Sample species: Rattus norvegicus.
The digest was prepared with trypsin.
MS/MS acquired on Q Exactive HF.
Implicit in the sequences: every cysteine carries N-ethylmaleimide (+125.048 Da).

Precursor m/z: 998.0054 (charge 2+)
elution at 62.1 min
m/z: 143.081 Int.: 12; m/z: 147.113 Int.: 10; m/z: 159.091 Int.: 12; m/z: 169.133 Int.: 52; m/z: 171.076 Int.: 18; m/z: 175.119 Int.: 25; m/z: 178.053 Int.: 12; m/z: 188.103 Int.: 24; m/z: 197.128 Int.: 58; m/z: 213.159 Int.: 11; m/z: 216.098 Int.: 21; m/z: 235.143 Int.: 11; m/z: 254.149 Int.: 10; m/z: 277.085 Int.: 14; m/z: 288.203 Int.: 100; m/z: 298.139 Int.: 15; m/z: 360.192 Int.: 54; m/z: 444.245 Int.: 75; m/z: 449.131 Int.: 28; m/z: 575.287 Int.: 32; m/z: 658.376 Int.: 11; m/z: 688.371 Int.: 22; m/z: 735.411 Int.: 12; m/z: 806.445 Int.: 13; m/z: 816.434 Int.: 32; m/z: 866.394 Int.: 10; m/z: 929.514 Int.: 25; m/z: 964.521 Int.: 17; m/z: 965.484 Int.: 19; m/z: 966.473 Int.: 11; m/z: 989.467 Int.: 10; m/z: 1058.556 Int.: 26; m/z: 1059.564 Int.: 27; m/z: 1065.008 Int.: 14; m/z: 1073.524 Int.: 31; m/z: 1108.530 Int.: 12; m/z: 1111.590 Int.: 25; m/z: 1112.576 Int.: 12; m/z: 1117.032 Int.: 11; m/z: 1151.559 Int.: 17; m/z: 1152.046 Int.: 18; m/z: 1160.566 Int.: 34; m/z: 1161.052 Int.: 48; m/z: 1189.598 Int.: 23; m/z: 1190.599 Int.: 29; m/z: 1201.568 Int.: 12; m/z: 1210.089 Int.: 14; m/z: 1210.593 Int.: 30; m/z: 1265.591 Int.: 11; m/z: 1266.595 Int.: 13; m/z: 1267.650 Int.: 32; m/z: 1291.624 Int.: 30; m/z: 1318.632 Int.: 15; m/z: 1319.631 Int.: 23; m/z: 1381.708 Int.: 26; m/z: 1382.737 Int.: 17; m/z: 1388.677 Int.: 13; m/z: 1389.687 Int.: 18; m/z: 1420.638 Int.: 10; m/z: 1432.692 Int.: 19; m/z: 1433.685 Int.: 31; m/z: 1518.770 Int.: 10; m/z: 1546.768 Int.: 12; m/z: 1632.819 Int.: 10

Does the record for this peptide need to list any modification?
No, nothing to report.

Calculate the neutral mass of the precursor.
The calculation (m/z − 1.00728) × 2 returns 1993.996 Da.

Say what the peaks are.
y1 at 147.113; immonium W at 159.091; b2 at 213.159; y4 at 444.245; y6 at 658.376; b8 at 866.394; b9 at 965.484; y9-18 at 1111.590; y9-17 at 1112.576; b10 at 1151.559; b11-18 at 1319.631; y12 at 1388.677; y12 13C at 1389.687; b12-18 at 1420.638

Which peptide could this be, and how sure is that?
LVEQHGSDVWWTLPAEK (prob. 99%)
Looks chimeric with: M[+15.9949]EGDLNEMEIQLSQANR (2+), giving y1 at 175.119; b2 at 277.085; b4 at 449.131; y5 at 575.287; y6 at 688.371; y7 at 816.434; y8 at 929.514; y9 at 1058.556; y10 at 1189.598; y12 at 1432.692